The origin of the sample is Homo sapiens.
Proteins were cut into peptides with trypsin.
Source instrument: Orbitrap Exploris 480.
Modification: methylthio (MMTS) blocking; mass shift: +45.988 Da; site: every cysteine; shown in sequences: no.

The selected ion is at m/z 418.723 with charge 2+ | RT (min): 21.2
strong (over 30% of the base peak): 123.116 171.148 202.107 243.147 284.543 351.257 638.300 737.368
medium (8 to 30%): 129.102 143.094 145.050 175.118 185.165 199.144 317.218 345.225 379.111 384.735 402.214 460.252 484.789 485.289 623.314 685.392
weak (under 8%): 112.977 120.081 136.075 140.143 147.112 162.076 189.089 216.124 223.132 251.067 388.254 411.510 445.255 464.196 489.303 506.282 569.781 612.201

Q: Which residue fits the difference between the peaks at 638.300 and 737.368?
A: A gap of 99.068 fits valine (V), residue mass 99.068.

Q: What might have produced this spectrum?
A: {"VVCTAGLK": "99%"}

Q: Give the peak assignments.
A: [(147.11, "y1"), (317.22, "y3"), (388.25, "y4"), (489.30, "y5"), (638.30, "y6"), (737.37, "y7"), (199.14, "b2"), (129.10, "y1-H2O"), (171.15, "a2"), (379.11, "internal CTAG")]